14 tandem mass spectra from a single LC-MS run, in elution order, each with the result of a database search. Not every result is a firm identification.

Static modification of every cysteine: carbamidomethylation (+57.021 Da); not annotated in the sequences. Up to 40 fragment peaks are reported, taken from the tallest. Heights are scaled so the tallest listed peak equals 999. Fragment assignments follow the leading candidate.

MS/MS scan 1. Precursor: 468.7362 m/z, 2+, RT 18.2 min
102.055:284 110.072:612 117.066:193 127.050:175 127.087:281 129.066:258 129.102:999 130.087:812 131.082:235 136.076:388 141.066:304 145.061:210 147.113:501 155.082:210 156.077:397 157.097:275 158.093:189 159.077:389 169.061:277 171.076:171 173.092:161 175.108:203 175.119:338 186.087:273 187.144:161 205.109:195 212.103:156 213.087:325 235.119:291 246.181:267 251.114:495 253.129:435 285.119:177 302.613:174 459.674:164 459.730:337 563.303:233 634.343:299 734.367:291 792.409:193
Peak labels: 102.055 (imm E), 117.066 (a2), 127.050 (b2-H2O), 129.102 (y1-H2O), 130.087 (y1-NH3), 145.061 (b2), 147.113 (y1), 246.181 (y2), 285.119 (b4-H2O), 459.730 (parent-H2O++), 563.303 (y5), 634.343 (y6), 792.409 (y8)
Peptide candidates:
- GSGTATSEVK 0.90

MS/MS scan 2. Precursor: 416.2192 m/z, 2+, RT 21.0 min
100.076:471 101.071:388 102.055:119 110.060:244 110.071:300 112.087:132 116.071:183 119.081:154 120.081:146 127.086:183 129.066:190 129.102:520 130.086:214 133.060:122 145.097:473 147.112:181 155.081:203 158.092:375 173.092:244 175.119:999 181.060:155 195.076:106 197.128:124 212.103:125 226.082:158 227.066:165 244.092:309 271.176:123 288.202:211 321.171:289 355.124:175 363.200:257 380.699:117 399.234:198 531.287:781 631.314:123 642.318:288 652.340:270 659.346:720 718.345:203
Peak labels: 101.071 (imm Q), 112.087 (imm R-NH3), 145.097 (a2), 155.081 (b2-H2O), 158.092 (y1-NH3), 173.092 (b2), 175.119 (y1), 244.092 (internal QD), 271.176 (y2-NH3), 288.202 (y2), 321.171 (y5-H2O++), 380.699 (y6++), 399.234 (y3-NH3), 531.287 (y4), 642.318 (y5-NH3), 659.346 (y5)
Peptide candidates:
- ATQDQLR 0.90

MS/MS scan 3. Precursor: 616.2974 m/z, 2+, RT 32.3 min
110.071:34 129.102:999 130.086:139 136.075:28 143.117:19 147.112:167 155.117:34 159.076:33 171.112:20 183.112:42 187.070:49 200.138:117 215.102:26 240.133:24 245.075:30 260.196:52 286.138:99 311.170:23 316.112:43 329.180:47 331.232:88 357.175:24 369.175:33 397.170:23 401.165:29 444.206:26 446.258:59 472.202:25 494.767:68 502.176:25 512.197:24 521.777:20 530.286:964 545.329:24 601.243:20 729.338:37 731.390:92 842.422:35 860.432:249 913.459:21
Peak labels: no ion series assigned
Peptide candidates: none found

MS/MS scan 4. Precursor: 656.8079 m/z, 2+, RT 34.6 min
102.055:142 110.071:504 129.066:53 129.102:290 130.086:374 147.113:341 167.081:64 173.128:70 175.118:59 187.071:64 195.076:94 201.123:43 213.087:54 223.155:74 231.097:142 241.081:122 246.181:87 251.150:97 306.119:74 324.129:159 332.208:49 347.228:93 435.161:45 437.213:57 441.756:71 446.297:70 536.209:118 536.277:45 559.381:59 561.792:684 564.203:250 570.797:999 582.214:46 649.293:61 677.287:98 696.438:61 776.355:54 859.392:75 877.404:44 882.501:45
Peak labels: no ion series assigned
Peptide candidates: unknown

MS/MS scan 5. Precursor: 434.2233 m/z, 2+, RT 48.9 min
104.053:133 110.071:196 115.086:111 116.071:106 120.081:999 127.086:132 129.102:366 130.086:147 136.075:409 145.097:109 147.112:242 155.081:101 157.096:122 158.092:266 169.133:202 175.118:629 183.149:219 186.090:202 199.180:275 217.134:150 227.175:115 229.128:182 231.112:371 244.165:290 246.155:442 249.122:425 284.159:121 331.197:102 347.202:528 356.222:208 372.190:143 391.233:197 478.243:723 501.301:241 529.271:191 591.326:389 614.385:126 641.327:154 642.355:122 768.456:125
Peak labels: 104.053 (imm M), 120.081 (imm F), 158.092 (y1-NH3), 175.118 (y1), 229.128 (y2-NH3), 231.112 (y4-NH3++), 246.155 (y2), 249.122 (a2), 347.202 (y3), 372.190 (b3-H2O), 478.243 (y4), 591.326 (y5)
Peptide candidates:
- EFLMTAR 0.90
Likely also present: VGPLGLSPK, charge 2, m/z 434.27; its peaks: 147.112 (y1), 157.096 (b2), 244.165 (y2), 331.197 (y3), 501.301 (y5), 614.385 (y6), 768.456 (y8)

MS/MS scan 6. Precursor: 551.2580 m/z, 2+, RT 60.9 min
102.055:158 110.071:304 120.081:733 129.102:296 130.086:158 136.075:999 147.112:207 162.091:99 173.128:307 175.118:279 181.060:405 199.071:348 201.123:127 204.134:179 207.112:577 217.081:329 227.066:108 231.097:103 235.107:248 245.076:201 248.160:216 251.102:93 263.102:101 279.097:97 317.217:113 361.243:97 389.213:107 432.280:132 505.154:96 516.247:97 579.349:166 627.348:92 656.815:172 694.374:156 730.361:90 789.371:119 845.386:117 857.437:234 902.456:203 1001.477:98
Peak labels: 102.055 (a1), 120.081 (imm F), 129.102 (y1-H2O), 130.086 (y1-NH3), 136.075 (imm Y), 147.112 (y1), 217.081 (a2), 227.066 (b2-H2O), 235.107 (internal DF-CO), 245.076 (b2), 248.160 (y2), 251.102 (internal DY-CO), 263.102 (internal DF), 279.097 (internal DY), 361.243 (y3), 432.280 (y4), 505.154 (b4-H2O), 579.349 (y5), 694.374 (y6), 857.437 (y7)
Peptide candidates:
- EDYDFALTK 0.99

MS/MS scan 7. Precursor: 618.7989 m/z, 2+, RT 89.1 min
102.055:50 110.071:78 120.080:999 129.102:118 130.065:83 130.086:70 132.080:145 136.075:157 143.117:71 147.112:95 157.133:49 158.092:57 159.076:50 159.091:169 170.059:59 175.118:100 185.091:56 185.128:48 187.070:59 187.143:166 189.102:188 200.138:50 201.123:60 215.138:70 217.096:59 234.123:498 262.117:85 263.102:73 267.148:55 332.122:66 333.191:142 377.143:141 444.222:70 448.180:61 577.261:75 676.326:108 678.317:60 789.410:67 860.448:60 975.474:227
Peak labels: no ion series assigned
Peptide candidates: no confident match

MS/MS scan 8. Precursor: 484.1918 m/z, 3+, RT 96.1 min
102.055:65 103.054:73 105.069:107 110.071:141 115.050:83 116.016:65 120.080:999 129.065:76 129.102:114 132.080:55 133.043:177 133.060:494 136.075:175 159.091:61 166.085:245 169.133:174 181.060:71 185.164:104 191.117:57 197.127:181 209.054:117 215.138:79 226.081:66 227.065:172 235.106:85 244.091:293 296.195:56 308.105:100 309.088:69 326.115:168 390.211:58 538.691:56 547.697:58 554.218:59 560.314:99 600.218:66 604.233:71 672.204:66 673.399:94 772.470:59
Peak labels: no ion series assigned
Peptide candidates: not identified

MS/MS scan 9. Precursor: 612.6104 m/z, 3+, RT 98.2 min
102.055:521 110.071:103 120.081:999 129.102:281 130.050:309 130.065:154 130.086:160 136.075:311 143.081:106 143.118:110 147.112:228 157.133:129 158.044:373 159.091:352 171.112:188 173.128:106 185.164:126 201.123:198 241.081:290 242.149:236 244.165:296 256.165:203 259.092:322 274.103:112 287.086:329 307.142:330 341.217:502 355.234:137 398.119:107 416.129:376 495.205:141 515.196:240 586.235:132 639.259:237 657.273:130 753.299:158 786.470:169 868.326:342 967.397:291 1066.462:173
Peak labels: no ion series assigned
Peptide candidates: unassigned

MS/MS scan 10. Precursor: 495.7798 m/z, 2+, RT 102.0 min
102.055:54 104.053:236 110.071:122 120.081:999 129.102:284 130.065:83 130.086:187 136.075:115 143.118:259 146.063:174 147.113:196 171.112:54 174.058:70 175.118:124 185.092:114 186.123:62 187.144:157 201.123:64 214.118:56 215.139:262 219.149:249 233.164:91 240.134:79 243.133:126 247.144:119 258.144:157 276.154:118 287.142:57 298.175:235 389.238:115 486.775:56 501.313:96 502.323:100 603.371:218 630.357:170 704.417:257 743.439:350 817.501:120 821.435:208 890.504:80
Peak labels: 102.055 (imm E), 104.053 (imm M), 129.102 (y1-H2O), 130.086 (y1-NH3), 146.063 (a1), 147.113 (y1), 174.058 (b1), 258.144 (y2-H2O), 276.154 (y2), 287.142 (b2), 389.238 (y3), 486.775 (parent-H2O++), 502.323 (y4), 603.371 (y5), 704.417 (y6), 817.501 (y7)
Peptide candidates:
- [Acetyl]-MLTTLIEK 0.99

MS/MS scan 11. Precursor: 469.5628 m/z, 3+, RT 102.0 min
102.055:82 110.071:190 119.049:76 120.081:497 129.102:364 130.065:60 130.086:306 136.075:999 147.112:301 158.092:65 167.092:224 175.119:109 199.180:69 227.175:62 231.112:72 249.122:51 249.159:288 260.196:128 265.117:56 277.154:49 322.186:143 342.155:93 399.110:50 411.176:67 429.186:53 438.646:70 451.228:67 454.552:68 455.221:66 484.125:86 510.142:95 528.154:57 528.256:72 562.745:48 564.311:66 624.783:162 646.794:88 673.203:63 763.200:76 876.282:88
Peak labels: no ion series assigned
Peptide candidates: unidentified

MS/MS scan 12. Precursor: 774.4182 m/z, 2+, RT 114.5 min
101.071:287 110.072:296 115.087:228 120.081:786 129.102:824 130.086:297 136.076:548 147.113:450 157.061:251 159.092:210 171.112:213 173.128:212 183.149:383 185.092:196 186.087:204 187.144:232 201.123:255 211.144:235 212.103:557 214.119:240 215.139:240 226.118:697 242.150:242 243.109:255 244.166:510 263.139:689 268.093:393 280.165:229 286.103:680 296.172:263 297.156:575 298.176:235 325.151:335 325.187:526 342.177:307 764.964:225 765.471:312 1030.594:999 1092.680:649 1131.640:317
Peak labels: 101.071 (imm Q), 120.081 (imm F), 129.102 (y1-H2O), 130.086 (y1-NH3), 147.113 (y1), 286.103 (b3-H2O), 325.187 (internal PQV), 1030.594 (y9), 1131.640 (y10)
Peptide candidates:
- DSTLTPQVFDALLK 0.60

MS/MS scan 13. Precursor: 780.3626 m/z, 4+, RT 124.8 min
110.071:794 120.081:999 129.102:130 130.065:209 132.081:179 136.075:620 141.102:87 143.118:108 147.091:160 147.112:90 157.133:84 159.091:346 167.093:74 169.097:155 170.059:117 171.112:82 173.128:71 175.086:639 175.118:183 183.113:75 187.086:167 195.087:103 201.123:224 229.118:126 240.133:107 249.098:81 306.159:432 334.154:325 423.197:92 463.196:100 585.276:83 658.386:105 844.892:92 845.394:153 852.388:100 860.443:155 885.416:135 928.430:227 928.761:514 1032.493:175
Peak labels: no ion series assigned
Peptide candidates: no confident match

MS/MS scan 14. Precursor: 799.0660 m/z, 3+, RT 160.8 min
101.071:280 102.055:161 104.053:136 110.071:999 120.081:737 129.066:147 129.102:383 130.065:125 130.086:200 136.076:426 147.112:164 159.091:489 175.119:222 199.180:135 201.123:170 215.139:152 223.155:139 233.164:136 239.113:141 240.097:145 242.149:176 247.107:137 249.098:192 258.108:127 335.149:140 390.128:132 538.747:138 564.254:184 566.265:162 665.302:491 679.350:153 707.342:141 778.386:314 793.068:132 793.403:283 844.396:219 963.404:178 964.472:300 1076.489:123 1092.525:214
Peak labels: no ion series assigned
Peptide candidates: none found

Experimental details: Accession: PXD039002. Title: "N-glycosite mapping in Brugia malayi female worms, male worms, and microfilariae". The sample is from Brugia malayi. Sample conditions: material: microfilariae; time: microfilariae; treatment: PNGase F deglycosylation in 18O water; extract: total tryptic peptides (no enrichment). The sample was digested using trypsin. The instrument in this experiment was Q Exactive; ions were fragmented by HCD.